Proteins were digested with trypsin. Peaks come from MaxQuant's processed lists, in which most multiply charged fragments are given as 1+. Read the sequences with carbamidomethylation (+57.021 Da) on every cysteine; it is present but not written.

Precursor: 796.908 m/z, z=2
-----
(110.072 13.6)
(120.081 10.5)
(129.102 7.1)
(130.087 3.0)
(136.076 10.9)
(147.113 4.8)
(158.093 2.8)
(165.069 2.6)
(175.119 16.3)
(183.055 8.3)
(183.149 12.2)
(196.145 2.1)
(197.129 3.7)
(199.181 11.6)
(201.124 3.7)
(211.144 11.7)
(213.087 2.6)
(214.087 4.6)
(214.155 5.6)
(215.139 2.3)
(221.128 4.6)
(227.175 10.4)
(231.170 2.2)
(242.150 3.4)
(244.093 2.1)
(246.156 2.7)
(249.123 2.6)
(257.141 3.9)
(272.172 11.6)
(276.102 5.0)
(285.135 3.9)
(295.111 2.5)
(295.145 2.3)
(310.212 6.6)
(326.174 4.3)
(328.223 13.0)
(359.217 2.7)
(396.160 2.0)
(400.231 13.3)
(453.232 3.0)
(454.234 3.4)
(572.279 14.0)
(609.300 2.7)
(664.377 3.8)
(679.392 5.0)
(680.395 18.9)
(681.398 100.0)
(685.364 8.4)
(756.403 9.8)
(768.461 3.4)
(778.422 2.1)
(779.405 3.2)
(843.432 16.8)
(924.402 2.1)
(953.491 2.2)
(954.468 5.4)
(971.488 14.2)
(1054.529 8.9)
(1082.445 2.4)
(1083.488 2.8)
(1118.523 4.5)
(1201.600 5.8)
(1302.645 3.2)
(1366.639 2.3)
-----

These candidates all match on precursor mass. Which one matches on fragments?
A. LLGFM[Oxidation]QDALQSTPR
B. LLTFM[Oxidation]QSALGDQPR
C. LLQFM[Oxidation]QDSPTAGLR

Best fit: B
Matched b and y ion counts: 4 for A, 12 for B and 3 for C.

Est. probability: 99%
Ions assigned:
F immonium 120.08
y1-17 158.09
y1 175.12
a2 199.18
b2 227.18
int(ALG) 242.15
y2 272.17
b3-18 310.21
b3 328.22
int(TFM[Oxidation]) 396.16
y3 400.23
y5 572.28
y6 685.36
y7 756.40
y8 843.43
y9-17 954.47
y9 971.49
y10-64 1054.53
y10 1118.52
y11-64 1201.60
y12-64 1302.65
y12 1366.64